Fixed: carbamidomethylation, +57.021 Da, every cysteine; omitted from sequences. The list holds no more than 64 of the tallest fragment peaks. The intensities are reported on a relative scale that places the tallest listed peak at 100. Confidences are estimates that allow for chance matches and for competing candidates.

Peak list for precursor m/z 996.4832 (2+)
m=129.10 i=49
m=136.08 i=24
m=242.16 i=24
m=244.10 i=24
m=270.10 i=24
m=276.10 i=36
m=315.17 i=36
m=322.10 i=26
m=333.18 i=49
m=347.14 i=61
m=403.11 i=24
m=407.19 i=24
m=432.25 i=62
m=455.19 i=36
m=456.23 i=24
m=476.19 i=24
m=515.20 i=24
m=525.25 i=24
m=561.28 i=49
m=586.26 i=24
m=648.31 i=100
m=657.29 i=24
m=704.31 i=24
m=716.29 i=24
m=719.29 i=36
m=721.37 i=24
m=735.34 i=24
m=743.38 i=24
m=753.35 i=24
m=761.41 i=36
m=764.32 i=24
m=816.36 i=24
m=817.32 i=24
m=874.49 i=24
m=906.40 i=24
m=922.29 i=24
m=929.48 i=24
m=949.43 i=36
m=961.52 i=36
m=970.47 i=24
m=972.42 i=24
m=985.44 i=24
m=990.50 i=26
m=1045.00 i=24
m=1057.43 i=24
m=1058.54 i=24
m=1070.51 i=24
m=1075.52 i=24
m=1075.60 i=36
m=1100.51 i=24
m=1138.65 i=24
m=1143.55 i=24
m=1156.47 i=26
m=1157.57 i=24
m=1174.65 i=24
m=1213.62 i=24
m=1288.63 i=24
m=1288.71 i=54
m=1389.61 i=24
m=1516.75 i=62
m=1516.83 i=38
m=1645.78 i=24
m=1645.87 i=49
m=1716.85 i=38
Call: M[Oxidation]QAELDNVNSLLSEVEGK
Posterior probability: 90%
Mods: oxidation on M1
Precursor mass error: +0.1 ppm
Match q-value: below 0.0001
Measured neutral mass: 1990.952 Da
Order taken from the database: M1-Q2, L5-D6, V8-N9, L12-E14, E16-K18
Identified fragments:
m=129.10 i=49 [y1-H2O]
m=136.08 i=24 [none]
m=242.16 i=24 [none]
m=244.10 i=24 [none]
m=270.10 i=24 [none]
m=276.10 i=36 [b2]
m=315.17 i=36 [y3-H2O]
m=322.10 i=26 [none]
m=333.18 i=49 [y3]
m=347.14 i=61 [b3]
m=403.11 i=24 [none]
m=407.19 i=24 [none]
m=432.25 i=62 [y4]
m=455.19 i=36 [none]
m=456.23 i=24 [none]
m=476.19 i=24 [b4]
m=515.20 i=24 [none]
m=525.25 i=24 [none]
m=561.28 i=49 [none]
m=586.26 i=24 [none]
m=648.31 i=100 [none]
m=657.29 i=24 [none]
m=704.31 i=24 [b6]
m=716.29 i=24 [none]
m=719.29 i=36 [none]
m=721.37 i=24 [none]
m=735.34 i=24 [none]
m=743.38 i=24 [none]
m=753.35 i=24 [none]
m=761.41 i=36 [y7]
m=764.32 i=24 [none]
m=816.36 i=24 [none]
m=817.32 i=24 [none]
m=874.49 i=24 [y8]
m=906.40 i=24 [none]
m=922.29 i=24 [none]
m=929.48 i=24 [none]
m=949.43 i=36 [none]
m=961.52 i=36 [y9]
m=970.47 i=24 [none]
m=972.42 i=24 [none]
m=985.44 i=24 [none]
m=990.50 i=26 [none]
m=1045.00 i=24 [none]
m=1057.43 i=24 [none]
m=1058.54 i=24 [y10-NH3]
m=1070.51 i=24 [none]
m=1075.52 i=24 [none]
m=1075.60 i=36 [none]
m=1100.51 i=24 [none]
m=1138.65 i=24 [none]
m=1143.55 i=24 [none]
m=1156.47 i=26 [none]
m=1157.57 i=24 [none]
m=1174.65 i=24 [y11]
m=1213.62 i=24 [none]
m=1288.63 i=24 [none]
m=1288.71 i=54 [y12]
m=1389.61 i=24 [none]
m=1516.75 i=62 [none]
m=1516.83 i=38 [none]
m=1645.78 i=24 [none]
m=1645.87 i=49 [y15]
m=1716.85 i=38 [y16]

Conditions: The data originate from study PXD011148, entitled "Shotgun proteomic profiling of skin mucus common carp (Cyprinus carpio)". The origin of the sample is Cyprinus carpio. The study examines how common carp skin mucus proteins change after exposure to the ciliate parasite Ichthyophthirius multifiliis. Fish were exposed by cohabitation with naturally infected gourami, and their skin mucus was sampled at 1 and 9 days post-exposure, alongside non-exposed controls (3 fish per group). Sample details: material: skin mucus; treatment: non-exposed control; group: non-exposed control. Protease for the digest: trypsin. Instrument | TripleTOF 5600.